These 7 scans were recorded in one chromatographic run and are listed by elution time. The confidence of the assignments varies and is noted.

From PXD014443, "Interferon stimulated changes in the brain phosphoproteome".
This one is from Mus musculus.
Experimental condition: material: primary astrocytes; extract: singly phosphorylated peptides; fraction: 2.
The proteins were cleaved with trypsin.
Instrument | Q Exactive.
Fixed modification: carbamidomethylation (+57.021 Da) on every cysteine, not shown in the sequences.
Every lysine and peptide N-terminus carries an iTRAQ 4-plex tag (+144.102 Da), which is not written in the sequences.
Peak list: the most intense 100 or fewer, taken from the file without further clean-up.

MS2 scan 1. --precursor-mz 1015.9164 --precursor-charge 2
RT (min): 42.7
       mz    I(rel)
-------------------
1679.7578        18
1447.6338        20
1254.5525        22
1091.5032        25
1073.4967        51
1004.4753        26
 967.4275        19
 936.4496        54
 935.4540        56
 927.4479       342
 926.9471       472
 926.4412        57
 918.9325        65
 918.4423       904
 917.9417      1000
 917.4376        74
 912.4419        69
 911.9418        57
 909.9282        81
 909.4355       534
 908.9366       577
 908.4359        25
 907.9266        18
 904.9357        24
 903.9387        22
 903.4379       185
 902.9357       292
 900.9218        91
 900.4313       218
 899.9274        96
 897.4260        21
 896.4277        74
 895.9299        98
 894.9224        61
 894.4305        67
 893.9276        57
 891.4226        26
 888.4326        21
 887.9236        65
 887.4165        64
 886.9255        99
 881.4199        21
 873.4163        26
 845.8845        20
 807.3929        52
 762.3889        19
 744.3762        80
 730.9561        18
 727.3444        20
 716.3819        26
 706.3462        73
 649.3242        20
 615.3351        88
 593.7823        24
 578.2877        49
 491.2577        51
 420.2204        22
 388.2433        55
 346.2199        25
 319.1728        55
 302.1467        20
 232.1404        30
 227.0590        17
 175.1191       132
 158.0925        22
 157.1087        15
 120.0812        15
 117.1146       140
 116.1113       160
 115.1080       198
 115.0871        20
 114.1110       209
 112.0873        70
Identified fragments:
175.1191: y(1) +R
319.1728: y(3) +SG
420.2204: y(4) +T
491.2577: y(5) +A
578.2877: y(6) +S
649.3242: y(7) +A
706.3462: y(8) +G
807.3929: y(9) +T
935.4540: y(10) +Q
232.1404: b(1) +S
388.2433: b(2) +R
157.1087: y(1)-H2O
158.0925: y(1)-NH3
302.1467: y(3)-NH3
917.4376: y(10)-H2O
1004.4753: y(11)-H3PO4
1091.5032: y(12)-H3PO4
615.3351: b(5)-H3PO4
744.3762: b(6)-H3PO4
112.0873: imm. R-NH3
114.1110: tag reporter
115.1080: tag reporter
116.1113: tag reporter
117.1146: tag reporter
936.4496: y(10)+i
ID: SRTGS[Phospho]ESS[Phospho]QTGASATSGR
P(correct): 50%
Close rivals: SRT[Phospho]GSESS[Phospho]QTGASATSGR (25%); SRTGSES[Phospho]S[Phospho]QTGASATSGR (10%); S[Phospho]RTGSESS[Phospho]QTGASATSGR (10%)
These differ only in where the modification sits.

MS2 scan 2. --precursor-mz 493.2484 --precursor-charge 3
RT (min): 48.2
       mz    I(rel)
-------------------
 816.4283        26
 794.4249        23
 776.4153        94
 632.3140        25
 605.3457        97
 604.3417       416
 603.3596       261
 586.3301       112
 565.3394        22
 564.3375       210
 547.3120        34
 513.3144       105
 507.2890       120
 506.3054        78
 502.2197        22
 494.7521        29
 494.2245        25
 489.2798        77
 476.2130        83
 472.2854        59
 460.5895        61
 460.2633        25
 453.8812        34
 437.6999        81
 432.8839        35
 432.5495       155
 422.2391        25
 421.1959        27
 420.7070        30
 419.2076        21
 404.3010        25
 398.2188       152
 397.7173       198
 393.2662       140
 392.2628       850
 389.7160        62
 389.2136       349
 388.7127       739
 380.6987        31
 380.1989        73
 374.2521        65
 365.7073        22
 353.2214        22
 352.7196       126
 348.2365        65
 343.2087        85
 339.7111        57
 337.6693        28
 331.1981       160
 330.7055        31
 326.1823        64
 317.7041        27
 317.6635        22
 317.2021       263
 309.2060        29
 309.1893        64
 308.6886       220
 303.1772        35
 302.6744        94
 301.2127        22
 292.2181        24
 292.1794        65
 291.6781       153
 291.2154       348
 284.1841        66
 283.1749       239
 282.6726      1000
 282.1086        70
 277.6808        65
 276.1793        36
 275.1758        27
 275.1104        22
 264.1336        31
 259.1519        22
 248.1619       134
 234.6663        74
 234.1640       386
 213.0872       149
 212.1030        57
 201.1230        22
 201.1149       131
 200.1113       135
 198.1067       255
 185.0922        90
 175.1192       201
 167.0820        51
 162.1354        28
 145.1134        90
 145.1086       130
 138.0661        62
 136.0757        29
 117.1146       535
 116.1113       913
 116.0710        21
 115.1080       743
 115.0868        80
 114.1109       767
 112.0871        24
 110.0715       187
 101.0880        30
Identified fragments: nothing assigned
ID: no confident match

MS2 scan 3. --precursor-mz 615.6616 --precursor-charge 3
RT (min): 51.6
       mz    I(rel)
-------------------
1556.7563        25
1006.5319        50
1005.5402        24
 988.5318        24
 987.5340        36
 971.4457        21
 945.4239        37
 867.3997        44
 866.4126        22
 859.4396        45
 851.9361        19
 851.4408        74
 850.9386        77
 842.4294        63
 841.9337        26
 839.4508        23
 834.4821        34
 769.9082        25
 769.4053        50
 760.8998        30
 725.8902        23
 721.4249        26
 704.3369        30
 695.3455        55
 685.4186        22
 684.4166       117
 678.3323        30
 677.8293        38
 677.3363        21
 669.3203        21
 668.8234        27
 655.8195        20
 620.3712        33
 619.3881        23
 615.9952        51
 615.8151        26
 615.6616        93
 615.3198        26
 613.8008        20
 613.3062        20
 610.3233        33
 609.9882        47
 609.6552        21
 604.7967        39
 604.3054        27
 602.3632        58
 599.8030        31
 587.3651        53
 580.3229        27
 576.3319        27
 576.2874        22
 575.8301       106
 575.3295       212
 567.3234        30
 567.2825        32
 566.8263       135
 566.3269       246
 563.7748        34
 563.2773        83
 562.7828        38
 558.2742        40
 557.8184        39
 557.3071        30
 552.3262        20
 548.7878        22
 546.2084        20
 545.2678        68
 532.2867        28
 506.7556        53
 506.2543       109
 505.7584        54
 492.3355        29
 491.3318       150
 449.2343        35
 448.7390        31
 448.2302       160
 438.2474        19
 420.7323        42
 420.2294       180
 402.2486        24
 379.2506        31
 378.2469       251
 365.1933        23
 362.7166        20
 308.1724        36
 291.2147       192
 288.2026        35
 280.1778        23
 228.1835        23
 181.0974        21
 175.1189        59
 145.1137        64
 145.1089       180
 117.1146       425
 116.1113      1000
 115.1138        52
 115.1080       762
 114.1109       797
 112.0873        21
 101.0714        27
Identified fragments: nothing assigned
ID: no reliable match

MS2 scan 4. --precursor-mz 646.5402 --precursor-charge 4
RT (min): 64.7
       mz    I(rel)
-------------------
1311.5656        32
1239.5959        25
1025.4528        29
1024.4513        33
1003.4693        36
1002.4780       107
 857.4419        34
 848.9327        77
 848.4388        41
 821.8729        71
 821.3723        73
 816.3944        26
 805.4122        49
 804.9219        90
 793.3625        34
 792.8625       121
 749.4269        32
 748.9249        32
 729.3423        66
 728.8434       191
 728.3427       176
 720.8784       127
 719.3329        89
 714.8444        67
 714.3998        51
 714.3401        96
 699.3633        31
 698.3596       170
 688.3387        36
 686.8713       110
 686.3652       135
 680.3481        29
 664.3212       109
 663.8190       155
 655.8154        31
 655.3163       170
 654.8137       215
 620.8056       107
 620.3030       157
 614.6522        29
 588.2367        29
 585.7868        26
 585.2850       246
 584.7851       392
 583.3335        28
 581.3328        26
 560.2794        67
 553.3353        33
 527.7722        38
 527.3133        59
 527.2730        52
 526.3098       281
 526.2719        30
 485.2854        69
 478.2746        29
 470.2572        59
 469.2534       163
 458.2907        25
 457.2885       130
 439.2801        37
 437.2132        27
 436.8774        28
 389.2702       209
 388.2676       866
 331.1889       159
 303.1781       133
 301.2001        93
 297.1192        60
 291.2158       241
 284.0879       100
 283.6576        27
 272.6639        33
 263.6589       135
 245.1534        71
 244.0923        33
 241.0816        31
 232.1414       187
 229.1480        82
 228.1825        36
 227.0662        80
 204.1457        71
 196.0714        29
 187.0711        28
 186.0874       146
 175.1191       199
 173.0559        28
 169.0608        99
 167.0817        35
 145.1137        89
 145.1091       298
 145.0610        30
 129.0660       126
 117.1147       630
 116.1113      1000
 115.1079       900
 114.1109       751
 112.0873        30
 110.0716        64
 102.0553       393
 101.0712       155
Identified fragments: nothing assigned
ID: unassigned

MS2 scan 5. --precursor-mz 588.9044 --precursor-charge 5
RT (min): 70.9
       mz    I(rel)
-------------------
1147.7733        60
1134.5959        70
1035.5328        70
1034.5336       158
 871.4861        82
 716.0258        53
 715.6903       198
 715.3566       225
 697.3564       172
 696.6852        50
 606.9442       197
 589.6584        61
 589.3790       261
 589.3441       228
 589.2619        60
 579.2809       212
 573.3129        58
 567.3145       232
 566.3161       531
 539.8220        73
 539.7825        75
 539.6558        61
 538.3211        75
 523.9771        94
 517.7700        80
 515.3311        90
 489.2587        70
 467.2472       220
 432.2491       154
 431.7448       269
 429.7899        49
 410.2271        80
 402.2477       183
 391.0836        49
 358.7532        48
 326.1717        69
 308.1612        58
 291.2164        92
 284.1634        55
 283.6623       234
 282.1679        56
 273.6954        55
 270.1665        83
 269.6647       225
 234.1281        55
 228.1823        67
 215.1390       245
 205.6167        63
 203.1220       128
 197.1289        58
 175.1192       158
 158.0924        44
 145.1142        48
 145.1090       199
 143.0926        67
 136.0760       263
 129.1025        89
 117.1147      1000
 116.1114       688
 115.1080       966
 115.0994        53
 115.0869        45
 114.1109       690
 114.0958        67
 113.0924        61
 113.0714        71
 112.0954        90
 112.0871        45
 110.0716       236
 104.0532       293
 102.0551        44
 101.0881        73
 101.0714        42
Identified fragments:
175.1192: y(1) +R
431.7448: y(6)²⁺
489.2587: y(7)²⁺ +D
1034.5336: y(8) +G
517.7700: y(8)²⁺
715.3566: y(17)³⁺
282.1679: b(1) +H
410.2271: b(2) +Q
205.6167: b(2)²⁺
467.2472: b(3) +G
234.1281: b(3)²⁺
566.3161: b(4) +V
283.6623: b(4)²⁺
697.3564: b(5) +M
158.0924: y(1)-NH3
538.3211: a(4)
573.3129: int. GQKD
101.0714: imm. Q
102.0551: imm. E
104.0532: imm. M
110.0716: imm. H
112.0871: imm. R-NH3
136.0760: imm. Y
145.1090: whole tag
114.1109: tag reporter
115.1080: tag reporter
116.1114: tag reporter
117.1147: tag reporter
284.1634: b(4)²⁺+i
432.2491: y(6)²⁺+i
567.3145: b(4)+i
715.6903: y(17)³⁺+i
716.0258: y(17)³⁺+2i
1035.5328: y(8)+i
ID: HQGVMVGMGQKDSYVGDEAQSKR as its M+1 isotope
P(correct): 90%

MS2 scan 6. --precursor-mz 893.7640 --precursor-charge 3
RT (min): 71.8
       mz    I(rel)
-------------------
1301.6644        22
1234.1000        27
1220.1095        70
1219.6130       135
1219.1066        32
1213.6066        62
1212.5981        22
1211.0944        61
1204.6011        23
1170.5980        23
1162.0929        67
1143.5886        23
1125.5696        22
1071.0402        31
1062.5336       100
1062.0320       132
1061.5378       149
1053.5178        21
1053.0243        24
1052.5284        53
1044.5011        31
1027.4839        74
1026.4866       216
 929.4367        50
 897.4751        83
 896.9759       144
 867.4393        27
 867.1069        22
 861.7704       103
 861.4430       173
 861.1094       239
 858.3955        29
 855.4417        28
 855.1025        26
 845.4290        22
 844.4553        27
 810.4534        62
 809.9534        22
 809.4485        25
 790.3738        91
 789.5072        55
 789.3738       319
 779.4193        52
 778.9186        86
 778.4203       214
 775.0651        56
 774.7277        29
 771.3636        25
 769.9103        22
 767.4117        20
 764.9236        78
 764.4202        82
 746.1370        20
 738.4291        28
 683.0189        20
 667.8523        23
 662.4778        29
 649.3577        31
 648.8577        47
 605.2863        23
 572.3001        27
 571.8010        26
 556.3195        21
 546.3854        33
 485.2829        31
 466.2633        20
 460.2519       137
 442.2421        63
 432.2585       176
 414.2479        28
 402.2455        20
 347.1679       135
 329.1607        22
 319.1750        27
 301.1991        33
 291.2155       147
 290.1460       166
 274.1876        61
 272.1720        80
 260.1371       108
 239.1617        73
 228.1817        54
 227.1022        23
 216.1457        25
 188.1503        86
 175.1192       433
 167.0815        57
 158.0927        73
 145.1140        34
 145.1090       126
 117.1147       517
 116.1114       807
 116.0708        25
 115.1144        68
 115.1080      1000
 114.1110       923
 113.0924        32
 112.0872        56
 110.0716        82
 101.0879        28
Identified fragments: nothing assigned
ID: no confident match

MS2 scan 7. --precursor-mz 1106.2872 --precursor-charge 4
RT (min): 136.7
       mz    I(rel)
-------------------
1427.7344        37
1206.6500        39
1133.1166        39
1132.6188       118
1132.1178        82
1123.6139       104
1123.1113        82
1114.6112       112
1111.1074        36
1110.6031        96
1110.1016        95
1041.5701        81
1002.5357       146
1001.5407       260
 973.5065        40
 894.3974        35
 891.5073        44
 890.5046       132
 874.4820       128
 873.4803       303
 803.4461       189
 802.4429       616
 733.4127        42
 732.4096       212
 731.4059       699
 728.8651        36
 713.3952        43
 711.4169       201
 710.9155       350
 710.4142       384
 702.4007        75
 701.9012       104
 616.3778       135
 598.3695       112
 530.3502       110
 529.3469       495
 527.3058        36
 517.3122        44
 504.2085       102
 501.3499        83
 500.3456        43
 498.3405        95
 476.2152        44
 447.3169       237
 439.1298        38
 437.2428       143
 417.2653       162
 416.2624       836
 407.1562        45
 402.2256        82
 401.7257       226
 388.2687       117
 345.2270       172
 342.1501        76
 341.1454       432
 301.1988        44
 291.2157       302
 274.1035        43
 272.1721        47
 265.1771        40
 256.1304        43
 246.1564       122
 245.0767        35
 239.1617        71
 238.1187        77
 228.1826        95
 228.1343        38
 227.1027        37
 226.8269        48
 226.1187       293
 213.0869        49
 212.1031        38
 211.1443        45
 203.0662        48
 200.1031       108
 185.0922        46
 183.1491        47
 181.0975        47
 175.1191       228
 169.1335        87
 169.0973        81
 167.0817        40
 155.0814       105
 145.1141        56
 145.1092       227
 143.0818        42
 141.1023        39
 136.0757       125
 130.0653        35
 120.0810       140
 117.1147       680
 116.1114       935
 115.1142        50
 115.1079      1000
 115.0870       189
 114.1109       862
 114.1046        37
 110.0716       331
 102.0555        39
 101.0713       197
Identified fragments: nothing assigned
ID: unidentified